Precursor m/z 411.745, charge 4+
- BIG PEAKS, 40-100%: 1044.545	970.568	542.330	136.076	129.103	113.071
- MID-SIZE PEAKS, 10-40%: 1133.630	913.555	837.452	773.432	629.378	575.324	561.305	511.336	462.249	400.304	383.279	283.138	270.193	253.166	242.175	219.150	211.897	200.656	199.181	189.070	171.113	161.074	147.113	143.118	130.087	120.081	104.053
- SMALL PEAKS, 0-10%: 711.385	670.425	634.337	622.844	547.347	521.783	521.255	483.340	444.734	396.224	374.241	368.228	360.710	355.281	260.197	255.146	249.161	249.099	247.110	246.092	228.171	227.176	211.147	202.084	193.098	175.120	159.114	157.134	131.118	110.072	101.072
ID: LRIQYGGSVKPANIK
Confidence: 99%
Elemental formula: C74H126N22O20
Theoretical neutral mass: 1642.9519 Da
Matched intensity: 48%
Source protein: Triosephosphate isomerase (tpiA, P27876)
Protein positions: 206-220
Taxon: Bacillus subtilis
Order not fixed by the main ion series: L1-R2, G7-V9, P11-A12
Fragment annotation:
- Imm-Q, 101.072
- y1-H2O, 129.103
- y1-NH3, 130.087
- Imm-Y, 136.076
- y1, 147.113
- int(GGS), 202.084
- b2-NH3, 253.166
- y2, 260.197
- b2, 270.193
- int(PAN), 283.138
- a3, 355.281
- y3, 374.241
- b3, 383.279
- int(PANI), 396.224
- a4, 483.340
- b4, 511.336
- y5, 542.330
- y6, 670.425
- y9, 913.555
- y10, 970.568
- y11, 1133.630

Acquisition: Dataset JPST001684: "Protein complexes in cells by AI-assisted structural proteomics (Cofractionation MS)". This sample is of Bacillus subtilis subsp. subtilis str. 168 origin. Sample details: strain: 168. Protease: trypsin. MS instrument: Q Exactive.